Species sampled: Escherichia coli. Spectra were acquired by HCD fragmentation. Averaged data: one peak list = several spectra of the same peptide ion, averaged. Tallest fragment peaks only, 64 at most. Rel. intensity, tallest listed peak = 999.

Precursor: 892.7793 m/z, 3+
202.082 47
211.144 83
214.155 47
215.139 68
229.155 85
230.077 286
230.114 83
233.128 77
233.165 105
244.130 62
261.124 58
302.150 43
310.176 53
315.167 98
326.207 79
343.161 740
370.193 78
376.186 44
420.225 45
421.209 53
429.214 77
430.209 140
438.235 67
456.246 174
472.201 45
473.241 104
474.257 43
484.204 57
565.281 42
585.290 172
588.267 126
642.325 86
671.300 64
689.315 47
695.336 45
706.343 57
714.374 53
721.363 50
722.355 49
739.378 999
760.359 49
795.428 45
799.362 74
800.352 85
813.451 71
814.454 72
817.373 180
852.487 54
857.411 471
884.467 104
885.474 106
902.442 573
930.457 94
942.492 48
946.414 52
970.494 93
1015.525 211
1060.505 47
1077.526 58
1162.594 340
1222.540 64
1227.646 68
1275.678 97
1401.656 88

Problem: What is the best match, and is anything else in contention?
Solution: NDLIEPLFDDTQIFIYPGFQYK, very strong

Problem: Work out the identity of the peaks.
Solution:
- 310.176: y2
- 438.235: y3
- 642.325: y5
- 739.378: y6
- 370.193: y6(2+)
- 902.442: y7
- 1015.525: y8
- 1162.594: y9
- 1275.678: y10
- 230.077: b2
- 343.161: b3
- 456.246: b4
- 585.290: b5
- 795.428: b7
- 942.492: b8
- 1401.656: b12
- 420.225: y3-H2O
- 421.209: y3-NH3
- 722.355: y6-NH3
- 202.082: a2
- 315.167: a3
- 211.144: internal-PL
- 230.114: internal-TQ
- 233.128: internal-YP-CO
- 261.124: internal-YP
- 302.150: internal-PGF
- 376.186: internal-LFD
- 430.209: internal-PGFQ
- 473.241: internal-PLFD
- 588.267: internal-PLFDD
- 689.315: internal-PLFDDT

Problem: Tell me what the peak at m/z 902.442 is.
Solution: The m/z 902.442 peak is y7, meaning the last 7 residues (YPGFQYK), charge 1+.

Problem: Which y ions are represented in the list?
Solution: y2, y3, y5, y6, y7, y8, y9 and y10.